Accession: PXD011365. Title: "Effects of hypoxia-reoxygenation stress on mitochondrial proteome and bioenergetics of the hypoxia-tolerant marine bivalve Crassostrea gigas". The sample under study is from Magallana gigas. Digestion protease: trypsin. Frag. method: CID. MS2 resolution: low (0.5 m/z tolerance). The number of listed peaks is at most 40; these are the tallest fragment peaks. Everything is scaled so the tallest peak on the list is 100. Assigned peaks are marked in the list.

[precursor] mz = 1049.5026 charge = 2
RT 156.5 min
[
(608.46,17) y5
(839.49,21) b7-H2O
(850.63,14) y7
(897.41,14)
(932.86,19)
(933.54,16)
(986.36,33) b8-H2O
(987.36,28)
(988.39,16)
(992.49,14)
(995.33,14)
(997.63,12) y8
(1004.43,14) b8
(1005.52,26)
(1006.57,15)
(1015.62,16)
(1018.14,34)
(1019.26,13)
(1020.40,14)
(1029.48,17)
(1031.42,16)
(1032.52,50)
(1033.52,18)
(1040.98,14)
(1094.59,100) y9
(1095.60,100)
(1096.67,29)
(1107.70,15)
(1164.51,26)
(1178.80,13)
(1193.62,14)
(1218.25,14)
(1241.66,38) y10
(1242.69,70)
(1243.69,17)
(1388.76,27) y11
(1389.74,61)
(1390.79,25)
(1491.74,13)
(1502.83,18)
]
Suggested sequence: SFTC(cam)TLFM(ox)PFEIFNSIK - 99%
Calculated monoisotopic mass: 2096.9951 Da
Share of listed intensity explained: 26%
Order not fixed by the main ion series: S1-L6, E11-I12, F13-K17